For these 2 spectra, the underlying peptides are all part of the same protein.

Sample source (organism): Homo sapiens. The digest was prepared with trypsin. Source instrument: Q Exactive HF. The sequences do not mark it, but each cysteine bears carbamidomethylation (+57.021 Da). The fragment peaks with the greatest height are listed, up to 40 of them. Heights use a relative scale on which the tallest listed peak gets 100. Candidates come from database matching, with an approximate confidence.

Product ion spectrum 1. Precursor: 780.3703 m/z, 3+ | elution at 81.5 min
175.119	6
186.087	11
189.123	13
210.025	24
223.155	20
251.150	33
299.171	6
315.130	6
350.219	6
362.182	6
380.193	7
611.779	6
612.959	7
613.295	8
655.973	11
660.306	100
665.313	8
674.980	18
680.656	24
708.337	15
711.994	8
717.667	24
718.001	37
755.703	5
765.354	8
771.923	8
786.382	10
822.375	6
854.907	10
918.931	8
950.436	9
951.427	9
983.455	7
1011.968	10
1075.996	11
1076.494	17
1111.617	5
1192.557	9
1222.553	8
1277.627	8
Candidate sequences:
1. HLEQQEGQLEHLEHQEGQLG: 99%
Annotation:
ion	m/z
b2	251.150
a2	223.155
b18++ M+1	1076.494
y2	189.123
b18++	1075.996
b14++	854.907
b17++	1011.968
b13++	786.382
b8	950.436
b10	1192.557
y6-H2O	613.295
b15++	918.931
b11++	665.313
b6	765.354
b3	380.193
b16++	983.455
b3-H2O	362.182
internal QEG	315.130
y3-H2O	299.171
b7	822.375

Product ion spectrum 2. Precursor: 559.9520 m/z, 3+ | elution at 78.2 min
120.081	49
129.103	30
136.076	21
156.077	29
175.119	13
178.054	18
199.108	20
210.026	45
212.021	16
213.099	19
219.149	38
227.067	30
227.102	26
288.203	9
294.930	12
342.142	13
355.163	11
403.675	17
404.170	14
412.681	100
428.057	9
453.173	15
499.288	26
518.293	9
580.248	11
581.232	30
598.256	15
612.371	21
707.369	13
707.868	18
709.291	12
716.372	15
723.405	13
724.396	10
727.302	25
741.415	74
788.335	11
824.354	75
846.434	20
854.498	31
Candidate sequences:
1. KEQLLELPEQQEGH: 99%
Annotation:
ion	m/z
y7++	412.681
y7	824.354
b6	741.415
b7	854.498
y5-NH3	581.232
y1	156.077
internal PE	227.102
b4	499.288
y6	727.302
b5	612.371
internal PE-CO	199.108
y2	213.099
y7-H2O++	403.675
y4-NH3	453.173
y5	598.256
y7-NH3++	404.170
y3	342.142
b6-H2O	723.405
y6-H2O	709.291
internal PEQ	355.163
y5-H2O	580.248

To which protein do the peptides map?
Involucrin (IVL, P07476).

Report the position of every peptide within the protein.
KEQLLELPEQQEGH (149-162), HLEQQEGQLEHLEHQEGQLG (345-364).

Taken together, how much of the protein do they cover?
Of 585 residues, they cover 34 (6%).